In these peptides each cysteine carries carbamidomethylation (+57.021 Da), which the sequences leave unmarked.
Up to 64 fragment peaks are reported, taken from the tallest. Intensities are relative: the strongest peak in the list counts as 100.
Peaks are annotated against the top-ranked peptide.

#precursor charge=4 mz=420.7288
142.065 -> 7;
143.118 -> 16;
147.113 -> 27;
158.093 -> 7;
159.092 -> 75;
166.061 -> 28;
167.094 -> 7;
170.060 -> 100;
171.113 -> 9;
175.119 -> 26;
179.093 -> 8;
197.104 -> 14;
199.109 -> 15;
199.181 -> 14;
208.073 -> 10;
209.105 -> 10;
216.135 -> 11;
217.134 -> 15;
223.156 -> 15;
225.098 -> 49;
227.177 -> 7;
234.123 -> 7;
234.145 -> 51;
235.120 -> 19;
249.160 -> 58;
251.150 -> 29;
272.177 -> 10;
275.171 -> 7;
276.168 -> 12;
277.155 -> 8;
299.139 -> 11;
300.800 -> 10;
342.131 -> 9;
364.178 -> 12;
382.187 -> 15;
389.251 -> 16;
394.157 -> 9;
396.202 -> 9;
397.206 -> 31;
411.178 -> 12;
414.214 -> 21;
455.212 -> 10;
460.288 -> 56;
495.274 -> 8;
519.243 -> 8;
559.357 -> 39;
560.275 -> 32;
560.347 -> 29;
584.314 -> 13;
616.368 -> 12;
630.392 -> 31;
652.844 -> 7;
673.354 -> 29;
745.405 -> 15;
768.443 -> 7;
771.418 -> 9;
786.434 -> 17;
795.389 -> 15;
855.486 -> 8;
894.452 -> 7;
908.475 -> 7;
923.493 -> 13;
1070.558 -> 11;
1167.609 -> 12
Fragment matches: 147.113: y(1); 199.109: y(3)++; 216.135: y(2)-H2O; 234.145: y(2); 382.187: HPF internal; 397.206: y(3); 414.214: YIH internal; 495.274: b(4)-H2O; 519.243: HPFH internal; 560.275: y(4); 584.314: y(9)++; 652.844: y(10)++; 673.354: y(5); 768.443: y(6)-H2O; 771.418: PFHLLY internal; 786.434: y(6); 894.452: b(7); 923.493: y(7); 1070.558: y(8); 1167.609: y(9)
Likeliest peptide: VYIHPFHLLYYSK - confident, 99%
Elemental formula: C85H118N18O18 | Precursor mass error: -0.6 ppm | Intensity explained: 28% | Bonds covered: 10 of 12 | Protein match: Angiotensinogen (Agt, P01015) | Position in protein: 27-39 | Neutral mass: 1678.886 Da | Order not fixed by the main ion series: V1-I3
Further peaks fit a co-eluting peptide: WSHWILSHAVALTR/4 at m/z 419.98, with 175.119: y(1); 276.168: y(2); 389.251: y(3); 411.178: b(3); 460.288: y(4); 559.357: y(5); 630.392: y(6)

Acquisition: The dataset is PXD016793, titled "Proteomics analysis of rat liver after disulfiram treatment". Derived from Rattus norvegicus. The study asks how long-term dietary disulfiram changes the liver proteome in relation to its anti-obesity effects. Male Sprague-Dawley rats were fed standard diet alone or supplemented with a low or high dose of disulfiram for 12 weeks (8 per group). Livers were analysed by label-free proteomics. Experimental condition: strain: Sprague-Dawley; material: liver; treatment: none (standard diet alone); dose: 0 mg/kg body weight; medium: standard diet; time: 12 weeks. Protease used: trypsin. Mass spectrometer Q Exactive, fragmentation HCD.